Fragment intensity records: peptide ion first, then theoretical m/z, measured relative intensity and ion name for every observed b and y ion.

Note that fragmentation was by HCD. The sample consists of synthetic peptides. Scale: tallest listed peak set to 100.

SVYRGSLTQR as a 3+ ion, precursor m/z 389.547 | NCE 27
```
175.119 ... 3 <y1>,
187.108 ... 3 <b2>,
303.178 ... 2 <y2>,
404.225 ... 6 <y3>,
409.236 ... 2 <y7++>,
490.767 ... 100 <y8++>,
517.309 ... 1 <y4>,
540.301 ... 9 <y9++>,
650.326 ... 2 <b6>,
661.363 ... 3 <y6>
```

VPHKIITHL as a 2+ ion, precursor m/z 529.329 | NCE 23
```
197.128 ... 3 <b2>,
269.161 ... 3 <y2>,
334.187 ... 4 <b3>,
370.208 ... 3 <y3>,
431.269 ... 100 <y7++>,
463.782 ... 12 <b8++>,
479.795 ... 25 <y8++>,
483.293 ... 2 <y4>,
596.377 ... 3 <y5>,
688.450 ... 2 <b6>,
724.472 ... 5 <y6>,
861.531 ... 7 <y7>
```

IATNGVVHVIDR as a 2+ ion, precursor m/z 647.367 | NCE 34
```
175.119 ... 100 <y1>,
185.128 ... 29 <b2>,
286.176 ... 5 <b3>,
290.146 ... 12 <y2>,
369.716 ... 14 <y6++>,
403.230 ... 11 <y3>,
447.761 ... 10 <y8++>,
502.298 ... 21 <y4>,
504.783 ... 9 <y9++>,
555.307 ... 30 <y10++>,
590.825 ... 22 <y11++>,
639.357 ... 52 <y5>,
738.426 ... 58 <y6>,
837.494 ... 8 <y7>,
894.516 ... 24 <y8>,
1008.559 ... 25 <y9>,
1109.606 ... 25 <y10>,
1180.643 ... 6 <y11>
```

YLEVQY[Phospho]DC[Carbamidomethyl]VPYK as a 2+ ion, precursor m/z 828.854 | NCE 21
```
147.113 ... 6 <y1>,
277.155 ... 44 <b2>,
310.176 ... 2 <y2>,
406.197 ... 64 <b3>,
407.229 ... 100 <y3>,
505.266 ... 32 <b4>,
506.297 ... 5 <y4>,
576.725 ... 13 <y8++>,
626.259 ... 20 <y9++>,
633.324 ... 18 <b5>,
666.328 ... 7 <y5>,
690.781 ... 41 <y10++>,
747.323 ... 12 <y11++>,
781.355 ... 16 <y6>,
876.354 ... 8 <b6>,
991.381 ... 5 <b7>,
1024.385 ... 49 <y7>,
1151.411 ... 3 <b8>,
1152.443 ... 67 <y8>,
1250.480 ... 41 <b9>,
1251.512 ... 68 <y9>,
1380.554 ... 25 <y10>
```

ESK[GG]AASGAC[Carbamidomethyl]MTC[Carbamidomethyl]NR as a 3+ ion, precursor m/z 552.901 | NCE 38
```
175.119 ... 18 <y1>,
217.082 ... 2 <b2>,
225.100 ... 3 <y3++>,
275.624 ... 5 <y4++>,
289.162 ... 9 <y2>,
421.159 ... 4 <y6++>,
449.193 ... 34 <y3>,
459.220 ... 6 <b3>,
530.257 ... 3 <b4>,
550.240 ... 100 <y4>,
681.281 ... 81 <y5>,
745.348 ... 5 <b7>,
816.385 ... 3 <b8>,
841.311 ... 48 <y6>,
912.348 ... 6 <y7>,
969.370 ... 6 <y8>,
1056.402 ... 5 <y9>,
1127.439 ... 4 <y10>
```

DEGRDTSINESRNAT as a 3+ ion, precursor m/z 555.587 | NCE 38
```
120.066 ... 23 <y1>,
191.103 ... 3 <y2>,
245.077 ... 13 <b2>,
337.641 ... 1 <b6++>,
381.157 ... 1 <b7++>,
458.199 ... 5 <b4>,
461.247 ... 10 <y4>,
548.279 ... 70 <y5>,
573.226 ... 7 <b5>,
674.274 ... 15 <b6>,
677.321 ... 46 <y6>,
680.808 ... 8 <b12++>,
710.842 ... 15 <y13++>,
737.829 ... 14 <b13++>,
761.306 ... 100 <b7>,
773.348 ... 10 <b14++>,
791.364 ... 97 <y7>,
874.390 ... 20 <b8>,
904.448 ... 5 <y8>,
988.433 ... 7 <b9>
```

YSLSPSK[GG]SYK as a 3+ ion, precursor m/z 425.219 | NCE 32
```
147.113 ... 38 <y1>,
199.108 ... 1 <y3++>,
251.103 ... 46 <b2>,
310.176 ... 23 <y2>,
363.693 ... 2 <y5++>,
364.187 ... 5 <b3>,
397.208 ... 54 <y3>,
412.219 ... 100 <y6++>,
439.224 ... 3 <b7++>,
451.219 ... 16 <b4>,
455.735 ... 21 <y7++>,
548.271 ... 1 <b5>,
635.304 ... 1 <b6>,
639.346 ... 37 <y4>,
726.378 ... 56 <y5>,
823.431 ... 82 <y6>,
910.463 ... 55 <y7>
```

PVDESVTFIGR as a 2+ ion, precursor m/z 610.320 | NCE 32
```
175.119 ... 4 <y1>,
197.128 ... 21 <b2>,
232.140 ... 6 <y2>,
312.155 ... 19 <b3>,
345.224 ... 4 <y3>,
441.198 ... 8 <b4>,
492.293 ... 8 <y4>,
528.230 ... 5 <b5>,
593.341 ... 24 <y5>,
692.409 ... 14 <y6>,
779.441 ... 33 <y7>,
908.484 ... 26 <y8>,
1023.511 ... 100 <y9>,
1122.579 ... 24 <y10>
```